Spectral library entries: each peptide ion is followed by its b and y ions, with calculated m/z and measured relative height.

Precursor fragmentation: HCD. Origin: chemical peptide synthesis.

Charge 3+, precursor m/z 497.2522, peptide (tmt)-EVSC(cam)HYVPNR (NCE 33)
175.119 23 y_1
193.611 3 y_3^2+
386.215 100 y_3
393.206 11 y_6^2+
421.705 50 b_5^2+
473.222 4 y_7^2+
485.283 80 y_4
503.237 48 b_6^2+
552.771 16 b_7^2+
648.346 80 y_5
658.319 5 b_9^2+
705.344 8 b_4
785.405 7 y_6
842.403 11 b_5

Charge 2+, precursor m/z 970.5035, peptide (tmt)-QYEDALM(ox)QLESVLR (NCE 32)
175.119 36 y_1
288.203 5 y_2
358.229 63 b_1
387.271 5 y_3
474.303 41 y_4
521.292 24 b_2
603.346 8 y_5
650.335 29 b_3
716.430 7 y_6
765.362 100 b_4
836.399 28 b_5
844.489 12 y_7
949.483 42 b_6
991.524 6 y_8
1096.518 11 b_7
1104.608 6 y_9
1175.645 31 y_10
1224.577 7 b_8
1290.672 11 y_11
1337.661 6 b_9
1419.715 7 y_12
1466.703 8 b_10
1553.735 2 b_11
1582.778 15 y_13
1652.804 2 b_12
1765.888 4 b_13

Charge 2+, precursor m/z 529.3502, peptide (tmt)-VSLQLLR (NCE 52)
175.119 100 y_1
288.203 10 y_2
329.239 40 b_1
401.287 5 y_3
416.271 79 b_2
529.346 39 y_4
642.430 1 y_5
657.413 22 b_4
729.462 4 y_6

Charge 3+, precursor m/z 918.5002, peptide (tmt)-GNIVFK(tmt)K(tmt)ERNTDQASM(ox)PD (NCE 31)
231.098 100 y_2
287.192 3 b_1
378.133 7 y_3
401.235 3 b_2
514.319 2 b_3
613.387 7 b_4
664.261 3 y_6
737.989 4 b_7^2+
760.456 2 b_5
802.511 8 b_8^2+
1045.620 30 b_12^2+
1109.649 7 b_13^2+
1145.168 11 b_14^2+
1188.684 15 b_15^2+
1262.201 8 b_16^2+

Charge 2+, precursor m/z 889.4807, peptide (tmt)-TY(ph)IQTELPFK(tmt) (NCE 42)
331.218 41 b_1
376.276 57 y_1
523.344 14 y_2
574.248 31 b_2
620.397 100 y_3
687.332 22 b_3
733.481 18 y_4
815.390 24 b_4
862.524 3 y_5
916.438 5 b_5
963.571 6 y_6
1045.480 19 b_6
1091.630 2 y_7
1158.565 7 b_7

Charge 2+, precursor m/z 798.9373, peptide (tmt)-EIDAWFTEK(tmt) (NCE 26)
359.213 29 b_1
376.276 34 y_1
472.297 24 b_2
505.318 11 y_2
587.324 100 b_3
606.366 24 y_3
658.361 27 b_4
753.434 34 y_4
844.440 27 b_5
939.514 24 y_5
991.509 18 b_6
1010.551 86 y_6
1092.556 7 b_7
1125.578 23 y_7
1221.599 20 b_8
1238.662 22 y_8

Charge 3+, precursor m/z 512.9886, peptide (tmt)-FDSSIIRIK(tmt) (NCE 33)
245.184 2 y_2^2+
323.234 2 y_3^2+
376.276 30 y_1
379.776 2 y_4^2+
436.318 2 y_5^2+
479.834 2 y_6^2+
489.360 29 y_2
492.266 34 b_2
523.350 100 y_7^2+
524.803 31 b_7^2+
579.298 3 b_3
580.864 11 y_8^2+
666.330 18 b_4
779.414 18 b_5
892.498 2 b_6

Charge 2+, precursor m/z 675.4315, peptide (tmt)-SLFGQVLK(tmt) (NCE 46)
317.202 100 b_1
376.276 54 y_1
430.286 56 b_2
489.360 36 y_2
577.355 27 b_3
588.428 16 y_3
634.376 31 b_4
716.487 4 y_4
762.435 52 b_5
773.508 12 y_5
861.503 11 b_6
920.577 5 y_6
974.587 3 b_7
1033.661 1 y_7

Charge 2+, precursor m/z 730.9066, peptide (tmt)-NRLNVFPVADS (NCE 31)
106.050 2 y_1
221.077 4 y_2
292.114 3 y_3
413.758 9 b_5^2+
487.293 41 b_6^2+
488.235 27 y_5
500.314 2 b_2
535.819 50 b_7^2+
585.353 59 b_8^2+
613.398 1 b_3
620.872 41 b_9^2+
635.304 7 y_6
678.385 100 b_10^2+
727.441 3 b_4
826.510 10 b_5
973.578 29 b_6
1169.699 4 b_8
1240.736 3 b_9

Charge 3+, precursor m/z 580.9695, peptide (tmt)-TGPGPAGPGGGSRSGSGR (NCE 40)
175.119 39 y_1
232.140 4 y_2
310.167 2 y_6^2+
319.172 2 y_3
331.218 23 b_1
376.194 7 y_4
388.239 29 b_2
410.705 3 y_9^2+
463.226 19 y_5
485.292 3 b_3
487.742 14 y_11^2+
516.253 15 y_12^2+
542.314 100 b_4
551.771 2 y_13^2+
600.297 21 y_14^2+
628.808 13 y_15^2+
639.366 3 b_5
639.841 5 b_13^2+
677.335 32 y_16^2+
705.845 51 y_17^2+
706.359 30 y_7
710.403 20 b_6
763.381 3 y_8
767.425 33 b_7
783.895 18 b_17^2+
820.402 3 y_9
877.423 2 y_10
974.476 6 y_11
1031.498 5 y_12
1102.535 2 y_13

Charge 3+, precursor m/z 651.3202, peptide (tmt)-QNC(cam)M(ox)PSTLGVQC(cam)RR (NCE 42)
166.114 4 y_2^2+
175.119 100 y_1
246.129 3 y_3^2+
310.158 4 y_4^2+
358.229 72 b_1
359.693 4 y_5^2+
388.203 13 y_6^2+
444.745 20 y_7^2+
472.272 91 b_2
491.251 7 y_3
495.269 13 y_8^2+
538.785 3 y_9^2+
587.311 41 y_10^2+
619.309 24 y_4
632.302 99 b_3
718.378 3 y_5
775.399 9 y_6
779.338 21 b_4
888.483 3 y_7
1173.616 3 y_10

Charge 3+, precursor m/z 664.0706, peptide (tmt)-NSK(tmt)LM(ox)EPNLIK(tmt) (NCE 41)
344.213 22 b_1
376.276 100 y_1
394.755 29 b_3^2+
407.273 2 y_5^2+
431.245 12 b_2
451.297 33 b_4^2+
489.360 48 y_2
524.815 6 b_5^2+
589.336 6 b_6^2+
602.444 20 y_3
637.863 4 b_7^2+
694.884 7 b_8^2+
716.487 16 y_4
751.426 1 b_9^2+
788.503 8 b_3
813.540 48 y_5
901.587 7 b_4
942.582 5 y_6

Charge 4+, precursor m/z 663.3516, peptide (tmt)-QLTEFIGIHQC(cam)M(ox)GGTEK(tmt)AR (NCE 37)
120.081 51 imm(F)
175.119 17 y_1
246.156 4 y_2
302.211 7 y_3^2+
358.229 20 b_1
366.732 2 y_4^2+
417.256 1 y_5^2+
445.766 2 y_6^2+
471.313 19 b_2
474.277 7 y_7^2+
507.248 37 y_11^3+
544.943 4 y_12^3+
547.795 4 y_8^2+
563.950 10 y_13^3+
572.361 18 b_3
601.645 6 y_14^3+
603.414 6 y_3
627.810 19 y_9^2+
634.864 14 b_9^2+
650.668 2 y_15^3+
691.840 35 y_10^2+
698.893 11 b_10^2+
701.403 100 b_4
732.457 1 y_4
760.369 31 y_11^2+
778.908 4 b_11^2+
816.911 4 y_12^2+
845.422 19 y_13^2+
848.472 67 b_5
901.964 4 y_14^2+
947.547 5 y_7
961.556 14 b_6
975.498 1 y_15^2+
1018.577 50 b_7
1131.661 17 b_8

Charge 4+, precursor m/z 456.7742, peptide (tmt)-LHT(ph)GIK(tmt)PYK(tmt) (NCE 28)
240.660 17 b_2^2+
318.700 45 y_3^2+
331.167 9 b_3^2+
331.888 4 y_4^3+
343.254 13 b_1
359.678 12 b_4^2+
376.276 22 y_1
396.902 43 b_6^3+
480.313 30 b_2
497.328 100 y_4^2+
539.339 14 y_2
553.871 9 y_5^2+
582.381 28 y_6^2+
594.849 14 b_6^2+
636.392 65 y_3
718.349 1 b_4
831.433 1 b_5